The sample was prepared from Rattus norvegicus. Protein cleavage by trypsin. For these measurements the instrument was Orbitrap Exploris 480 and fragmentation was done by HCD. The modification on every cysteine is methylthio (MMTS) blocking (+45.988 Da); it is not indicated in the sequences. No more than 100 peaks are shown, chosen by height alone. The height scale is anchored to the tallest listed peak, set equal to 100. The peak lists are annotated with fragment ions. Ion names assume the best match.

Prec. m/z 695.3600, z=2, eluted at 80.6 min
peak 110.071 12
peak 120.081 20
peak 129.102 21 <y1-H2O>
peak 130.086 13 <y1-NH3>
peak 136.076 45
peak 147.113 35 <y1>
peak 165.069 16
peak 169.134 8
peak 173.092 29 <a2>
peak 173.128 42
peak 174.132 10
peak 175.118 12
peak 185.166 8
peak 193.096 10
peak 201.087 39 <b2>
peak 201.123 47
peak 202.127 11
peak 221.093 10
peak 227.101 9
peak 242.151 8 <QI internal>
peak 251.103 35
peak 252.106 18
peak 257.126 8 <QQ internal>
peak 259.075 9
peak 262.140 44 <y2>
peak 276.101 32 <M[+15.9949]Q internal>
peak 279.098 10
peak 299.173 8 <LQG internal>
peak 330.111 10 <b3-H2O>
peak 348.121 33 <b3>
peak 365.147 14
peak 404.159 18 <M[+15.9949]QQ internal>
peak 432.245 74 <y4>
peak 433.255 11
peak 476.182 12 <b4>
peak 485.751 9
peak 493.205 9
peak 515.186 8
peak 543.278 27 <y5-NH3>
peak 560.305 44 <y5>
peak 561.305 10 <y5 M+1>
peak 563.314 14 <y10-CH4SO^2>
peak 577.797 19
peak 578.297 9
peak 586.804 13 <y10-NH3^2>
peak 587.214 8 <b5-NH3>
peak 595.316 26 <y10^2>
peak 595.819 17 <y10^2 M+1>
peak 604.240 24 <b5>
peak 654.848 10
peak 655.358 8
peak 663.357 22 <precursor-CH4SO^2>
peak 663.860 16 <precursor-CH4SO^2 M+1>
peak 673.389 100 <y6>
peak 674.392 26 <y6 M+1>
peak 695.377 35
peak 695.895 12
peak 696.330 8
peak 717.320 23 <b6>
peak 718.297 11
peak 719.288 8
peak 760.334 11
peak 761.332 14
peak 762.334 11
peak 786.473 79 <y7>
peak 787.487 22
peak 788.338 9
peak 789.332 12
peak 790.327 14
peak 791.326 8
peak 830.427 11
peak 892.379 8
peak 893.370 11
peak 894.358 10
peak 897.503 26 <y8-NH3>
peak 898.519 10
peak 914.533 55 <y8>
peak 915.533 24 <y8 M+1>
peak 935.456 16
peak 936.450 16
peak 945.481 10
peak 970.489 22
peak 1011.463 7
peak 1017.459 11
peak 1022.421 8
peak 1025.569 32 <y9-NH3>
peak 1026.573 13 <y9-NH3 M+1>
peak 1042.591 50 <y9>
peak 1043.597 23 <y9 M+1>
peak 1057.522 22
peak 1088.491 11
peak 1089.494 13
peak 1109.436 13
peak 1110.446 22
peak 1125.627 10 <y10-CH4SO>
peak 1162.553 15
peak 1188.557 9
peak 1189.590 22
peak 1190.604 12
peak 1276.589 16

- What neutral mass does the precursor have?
  The calculation (m/z − 1.00728) × 2 returns 1388.705 Da.

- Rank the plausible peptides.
  AEM[+15.9949]QQILQGLDK
Posterior probability: 99%

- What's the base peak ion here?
  The peak at m/z 673.389 comes from y6, that is, the last 6 residues (LQGLDK), charge 1+.